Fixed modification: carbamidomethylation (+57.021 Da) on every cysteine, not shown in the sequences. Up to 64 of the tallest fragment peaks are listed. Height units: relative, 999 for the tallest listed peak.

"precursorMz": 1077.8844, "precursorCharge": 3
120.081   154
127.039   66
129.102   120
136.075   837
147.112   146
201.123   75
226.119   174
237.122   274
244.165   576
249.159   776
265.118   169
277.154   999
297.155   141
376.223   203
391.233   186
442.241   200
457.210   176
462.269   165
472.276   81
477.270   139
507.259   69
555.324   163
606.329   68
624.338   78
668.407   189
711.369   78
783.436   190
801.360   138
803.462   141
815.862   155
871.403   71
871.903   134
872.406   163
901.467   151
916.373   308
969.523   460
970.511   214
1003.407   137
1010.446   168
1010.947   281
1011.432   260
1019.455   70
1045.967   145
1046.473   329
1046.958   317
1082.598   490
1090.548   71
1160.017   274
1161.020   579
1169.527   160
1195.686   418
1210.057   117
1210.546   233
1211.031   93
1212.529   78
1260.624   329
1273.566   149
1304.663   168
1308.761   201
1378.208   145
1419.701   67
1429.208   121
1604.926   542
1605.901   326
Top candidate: YLVTFSPLMDTQDDPQ(deam)AIIIWDILTGHK 80% or YLVTFSPLMDTQ(deam)DDPQAIIIWDILTGHK 10% or YLVTFSPLMDTQDDPQAIIIWDILTGHK isolated at M+1 10%
Protein: Eukaryotic translation initiation factor 3 subunit B (EIF3B, P55884)
Location: 387-414
Organism: Homo sapiens
Precursor neutral mass: 3230.631 Da
Assigned peaks (best match): y1+ = 147.112, y4+ = 442.241, y5+ = 555.324, y6+ = 668.407, y7+ = 783.436, y8+ = 969.523, y9+ = 1082.598, y10+ = 1195.686, y11+ = 1308.761, y14+ = 1605.901, y14++ = 803.462, y19++ = 1090.548, y23++ = 1304.663, b2+ = 277.154, b3+ = 376.223, b4+ = 477.270, b5+ = 624.338, b6+ = 711.369, y1-H2O+ = 129.102, y25-H2O++ = 1419.701, b5-H2O+ = 606.329, a2+ = 249.159, int(VT) = 201.123, int(PLMD) = 457.210, imm(F) = 120.081, imm(Y) = 136.075

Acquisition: The sample was obtained from Homo sapiens. The study asks whether the miRNA silencing factor GW182 from the cnidarian Nematostella works like its bilaterian counterparts. Fragments and mutants of Nematostella GW182 were used as baits for affinity purification from human HEK293 cells, with GST as the control, in two replicate series, to identify interaction partners such as CCR4-NOT and Argonaute. Recorded for this sample: strain: HEK293; material: cells; method: affinity purification LC-MS/MS, Q Exactive. Proteolysis was carried out with trypsin. Fragment ions were generated by HCD.